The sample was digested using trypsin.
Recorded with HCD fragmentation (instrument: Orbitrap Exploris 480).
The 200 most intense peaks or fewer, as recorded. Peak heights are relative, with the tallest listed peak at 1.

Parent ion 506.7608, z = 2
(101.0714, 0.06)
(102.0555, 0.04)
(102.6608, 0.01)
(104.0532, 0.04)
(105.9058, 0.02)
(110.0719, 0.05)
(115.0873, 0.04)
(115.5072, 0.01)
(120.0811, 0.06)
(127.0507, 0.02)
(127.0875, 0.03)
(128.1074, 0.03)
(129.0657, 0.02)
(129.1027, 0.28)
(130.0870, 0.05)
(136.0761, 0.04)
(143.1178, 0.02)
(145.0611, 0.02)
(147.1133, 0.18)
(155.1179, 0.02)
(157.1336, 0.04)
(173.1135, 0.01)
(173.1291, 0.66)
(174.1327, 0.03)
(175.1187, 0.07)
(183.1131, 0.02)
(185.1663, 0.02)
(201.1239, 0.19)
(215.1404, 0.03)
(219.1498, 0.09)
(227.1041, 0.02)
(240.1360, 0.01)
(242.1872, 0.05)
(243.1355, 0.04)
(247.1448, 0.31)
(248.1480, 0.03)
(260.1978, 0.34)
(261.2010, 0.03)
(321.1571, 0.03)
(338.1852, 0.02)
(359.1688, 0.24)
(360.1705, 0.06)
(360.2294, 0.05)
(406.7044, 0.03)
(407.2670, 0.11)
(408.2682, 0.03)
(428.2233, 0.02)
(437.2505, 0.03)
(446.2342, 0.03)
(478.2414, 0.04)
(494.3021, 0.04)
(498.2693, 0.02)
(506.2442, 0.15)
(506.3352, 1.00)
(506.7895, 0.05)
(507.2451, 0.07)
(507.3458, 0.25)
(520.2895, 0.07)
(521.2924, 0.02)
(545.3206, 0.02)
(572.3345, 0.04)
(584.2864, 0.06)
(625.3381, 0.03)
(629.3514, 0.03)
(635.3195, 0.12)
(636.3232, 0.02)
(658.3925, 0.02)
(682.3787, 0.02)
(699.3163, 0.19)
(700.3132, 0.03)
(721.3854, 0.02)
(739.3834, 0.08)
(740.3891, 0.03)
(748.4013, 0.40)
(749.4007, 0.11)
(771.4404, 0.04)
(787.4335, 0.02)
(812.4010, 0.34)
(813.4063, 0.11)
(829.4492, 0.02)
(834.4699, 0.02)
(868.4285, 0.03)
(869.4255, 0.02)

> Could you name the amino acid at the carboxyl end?
Arginine (R).

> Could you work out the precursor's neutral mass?
Computed: 1011.507 Da. Method: (m/z − 1.00728) × 2.

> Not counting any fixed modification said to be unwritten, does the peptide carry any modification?
Yes (oxidation on M5).

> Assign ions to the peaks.
y1 = 175.1187; y2 = 338.1852; y3 = 437.2505; y4 = 584.2864; y5 = 699.3163; y6 = 812.4010; y6²⁺ = 406.7044; b2 = 201.1239; y2-NH3 = 321.1571; y4-CH4SO = 520.2895; y5-CH4SO = 635.3195; y6-CH4SO = 748.4013; b2-H2O = 183.1131; a2 = 173.1291; imm M = 104.0532; imm Y = 136.0761; a2 M+1 = 174.1327; y4-CH4SO M+1 = 521.2924; y5-CH4SO M+1 = 636.3232; y5 M+1 = 700.3132; y6-CH4SO M+1 = 749.4007; y6 M+1 = 813.4063

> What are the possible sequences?
TVLDM(+15.99)VYR (99%)

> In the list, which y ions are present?
y1, y2, y3, y4, y5 and y6.

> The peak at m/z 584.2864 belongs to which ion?
m/z 584.2864 is due to y4, that is, the last 4 residues (MVYR), charge 1+.

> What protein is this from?
Imidazole glycerol phosphate synthase subunit HisF (hisF, A0A1M6IUI9, Desulfofundulus thermosubterraneus), residues 61 to 68.

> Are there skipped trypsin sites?
Missed sites: 0.